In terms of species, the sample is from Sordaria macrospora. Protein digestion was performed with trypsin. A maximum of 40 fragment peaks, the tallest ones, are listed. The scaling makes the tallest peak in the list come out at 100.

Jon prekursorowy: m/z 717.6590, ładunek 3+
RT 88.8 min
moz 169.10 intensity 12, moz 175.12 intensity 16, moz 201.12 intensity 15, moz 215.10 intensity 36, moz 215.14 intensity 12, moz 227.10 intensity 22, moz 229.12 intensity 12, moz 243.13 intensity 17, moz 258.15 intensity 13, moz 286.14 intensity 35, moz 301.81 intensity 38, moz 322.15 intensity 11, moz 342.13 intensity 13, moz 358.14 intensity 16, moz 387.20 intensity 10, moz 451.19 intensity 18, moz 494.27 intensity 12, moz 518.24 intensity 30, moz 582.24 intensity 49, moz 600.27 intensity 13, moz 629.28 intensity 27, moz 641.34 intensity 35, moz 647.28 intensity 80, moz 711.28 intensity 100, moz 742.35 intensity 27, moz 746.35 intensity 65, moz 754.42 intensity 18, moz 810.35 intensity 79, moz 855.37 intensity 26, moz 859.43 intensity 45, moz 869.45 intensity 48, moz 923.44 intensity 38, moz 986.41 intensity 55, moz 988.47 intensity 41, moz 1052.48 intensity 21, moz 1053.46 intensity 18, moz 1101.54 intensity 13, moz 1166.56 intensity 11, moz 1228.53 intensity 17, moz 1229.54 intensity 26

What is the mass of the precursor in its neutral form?
2149.955 Da, where the mass equals 3 times (m/z − 1.00728).

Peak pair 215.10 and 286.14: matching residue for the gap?
The difference is 71.04, which corresponds to alanine (A), residue mass 71.04.

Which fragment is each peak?
711.28 y5, 647.28 y5-64, 810.35 y6, 746.35 y6-64, 986.41 b9, 582.24 y4, 859.43 y7-64, 988.47 y8-64, 923.44 y7, 215.10 b2, 286.14 b3, 518.24 y4-64, 629.28 b6, 855.37 b8, 1229.54 b11 M+1, 227.10 internal PE, 1052.48 y8, 451.19 y3, 1228.53 b11, 243.13 internal LE, 175.12 y1, 358.14 internal PEM, 201.12 internal ID-28, 258.15 y2-64, 342.13 internal DPE, 600.27 internal PEMLE, 229.12 internal ID, 215.14 internal LE-28, 322.15 y2, 387.20 y3-64

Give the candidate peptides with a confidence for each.
VDAIDDPEMLELVEMEM(ox)R
Reliability: 0.98

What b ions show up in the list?
b2, b3, b6, b8, b9 and b11.

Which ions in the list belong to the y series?
y1, y2, y3, y4, y5, y6, y7 and y8.

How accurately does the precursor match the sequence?
The theoretical m/z is 717.6600, which gives an error of -1.4 ppm.

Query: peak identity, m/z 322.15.
mz=322.15; ion=y2; description=the last 2 residues (MR), charge 1+